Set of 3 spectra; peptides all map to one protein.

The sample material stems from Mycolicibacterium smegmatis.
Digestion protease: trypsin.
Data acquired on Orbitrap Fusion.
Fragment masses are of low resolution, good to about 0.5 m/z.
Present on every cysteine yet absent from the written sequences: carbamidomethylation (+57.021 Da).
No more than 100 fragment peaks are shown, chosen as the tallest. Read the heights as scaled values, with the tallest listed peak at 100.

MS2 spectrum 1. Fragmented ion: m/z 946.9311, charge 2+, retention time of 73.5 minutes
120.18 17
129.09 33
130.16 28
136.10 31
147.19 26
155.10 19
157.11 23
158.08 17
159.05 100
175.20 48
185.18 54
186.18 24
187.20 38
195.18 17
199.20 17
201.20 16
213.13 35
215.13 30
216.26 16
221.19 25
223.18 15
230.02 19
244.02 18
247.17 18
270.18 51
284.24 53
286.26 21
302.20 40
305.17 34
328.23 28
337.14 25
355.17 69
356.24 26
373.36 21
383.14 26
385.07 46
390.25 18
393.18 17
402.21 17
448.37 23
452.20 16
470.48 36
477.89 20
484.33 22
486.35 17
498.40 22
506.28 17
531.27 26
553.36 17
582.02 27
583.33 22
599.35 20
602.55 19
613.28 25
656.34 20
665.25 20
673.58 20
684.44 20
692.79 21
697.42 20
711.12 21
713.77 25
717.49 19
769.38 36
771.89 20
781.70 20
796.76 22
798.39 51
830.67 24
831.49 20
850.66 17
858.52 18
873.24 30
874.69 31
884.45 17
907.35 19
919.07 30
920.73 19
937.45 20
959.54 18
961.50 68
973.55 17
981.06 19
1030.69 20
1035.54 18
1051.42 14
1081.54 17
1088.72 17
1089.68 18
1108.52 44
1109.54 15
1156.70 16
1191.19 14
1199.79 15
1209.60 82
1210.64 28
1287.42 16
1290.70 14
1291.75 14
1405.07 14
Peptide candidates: {"SVDPDGITFYTNYDSAK": "confident"}
Identified fragments:
120.18 imm(F)
129.09 y1-H2O
136.10 imm(Y)
147.19 y1
159.05 a2
187.20 b2
201.20 y2-NH3
284.24 b3-H2O
302.20 b3
305.17 y3
402.21 y4-H2O
486.35 a5
553.36 b6-H2O
583.33 y5
656.34 a7
684.44 b7
697.42 y6
798.39 y7
961.50 y8
1108.52 y9
1109.54 y9 isotope
1209.60 y10
1210.64 y10 isotope

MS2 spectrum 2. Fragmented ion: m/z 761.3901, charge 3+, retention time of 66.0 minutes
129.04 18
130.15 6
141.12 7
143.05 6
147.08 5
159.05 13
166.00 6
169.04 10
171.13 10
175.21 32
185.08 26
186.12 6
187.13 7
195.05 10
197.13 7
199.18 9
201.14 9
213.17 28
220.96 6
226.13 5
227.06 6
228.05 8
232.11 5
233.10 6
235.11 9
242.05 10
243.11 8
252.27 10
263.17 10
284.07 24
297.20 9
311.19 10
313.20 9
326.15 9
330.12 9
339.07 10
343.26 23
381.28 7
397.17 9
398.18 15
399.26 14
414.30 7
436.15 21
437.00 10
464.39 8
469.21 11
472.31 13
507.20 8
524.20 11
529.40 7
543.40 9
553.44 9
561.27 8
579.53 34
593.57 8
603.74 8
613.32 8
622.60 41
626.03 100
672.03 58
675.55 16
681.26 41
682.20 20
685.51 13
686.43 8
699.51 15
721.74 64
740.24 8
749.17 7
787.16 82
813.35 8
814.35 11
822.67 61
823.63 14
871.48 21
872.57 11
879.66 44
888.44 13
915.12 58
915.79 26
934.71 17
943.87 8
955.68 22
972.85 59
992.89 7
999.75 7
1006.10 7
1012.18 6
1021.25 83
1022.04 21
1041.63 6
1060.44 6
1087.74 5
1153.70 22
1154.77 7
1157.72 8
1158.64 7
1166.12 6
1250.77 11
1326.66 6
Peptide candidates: {"AGLPDANAMVVGTVDADGRPVTR": "confident"}
Identified fragments:
129.04 b2
175.21 y1
242.05 b3
339.07 b4
343.26 y6++
436.15 b5-H2O or y8++
472.31 y4
507.20 b6-H2O
543.40 y10++
622.60 y12++
672.03 y13++
681.26 y20+++
685.51 y6
721.74 y14++
787.16 y15++
813.35 a9 or y16-H2O++
822.67 y16++
871.48 y8
872.57 y8 isotope
879.66 y17++
915.12 y18++
972.85 y19++
1012.18 y20-H2O++
1021.25 y20++

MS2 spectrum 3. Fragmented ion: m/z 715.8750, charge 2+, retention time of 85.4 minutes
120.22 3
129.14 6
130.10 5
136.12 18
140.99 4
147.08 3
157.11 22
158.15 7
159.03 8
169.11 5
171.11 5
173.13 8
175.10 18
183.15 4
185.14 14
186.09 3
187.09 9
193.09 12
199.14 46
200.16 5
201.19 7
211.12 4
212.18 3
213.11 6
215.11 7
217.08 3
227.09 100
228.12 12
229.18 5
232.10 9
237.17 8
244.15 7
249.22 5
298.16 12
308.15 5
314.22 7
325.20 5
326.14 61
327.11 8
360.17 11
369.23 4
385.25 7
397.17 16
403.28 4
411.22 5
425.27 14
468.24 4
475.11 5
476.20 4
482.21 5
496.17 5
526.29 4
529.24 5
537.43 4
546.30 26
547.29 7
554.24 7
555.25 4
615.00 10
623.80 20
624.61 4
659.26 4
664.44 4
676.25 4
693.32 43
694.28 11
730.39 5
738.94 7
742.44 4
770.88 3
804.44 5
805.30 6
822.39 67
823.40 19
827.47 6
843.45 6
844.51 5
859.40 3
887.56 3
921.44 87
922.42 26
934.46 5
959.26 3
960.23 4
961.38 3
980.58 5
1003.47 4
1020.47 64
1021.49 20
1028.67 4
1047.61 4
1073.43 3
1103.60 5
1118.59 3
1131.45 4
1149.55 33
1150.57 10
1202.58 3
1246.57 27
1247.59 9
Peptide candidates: {"IAPEVVEFWQGR": "confident"}
Identified fragments:
157.11 a2 or y1-H2O
159.03 imm(W)
175.10 y1
185.14 b2
215.11 y2-NH3
232.10 y2
360.17 y3
411.22 b4
482.21 a5
529.24 y4-NH3
546.30 y4
547.29 y4 isotope
615.00 y10-H2O++
623.80 y10++
676.25 y5-NH3
693.32 y5
694.28 y5 isotope
804.44 y6-H2O
805.30 y6-NH3
822.39 y6
823.40 y6 isotope
921.44 y7
922.42 y7 isotope
1003.47 y8-NH3
1020.47 y8
1021.49 y8 isotope
1131.45 y9-H2O
1149.55 y9
1150.57 y9 isotope
1246.57 y10
1247.59 y10 isotope

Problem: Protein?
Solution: Pyridoxine/pyridoxamine 5'-phosphate oxidase (pdxH, A0R420).

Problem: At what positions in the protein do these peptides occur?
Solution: AGLPDANAMVVGTVDADGRPVTR (60-82), SVDPDGITFYTNYDSAK (88-104), IAPEVVEFWQGR (199-210).

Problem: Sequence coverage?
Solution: Coverage: 52 of 230 residues, 23%.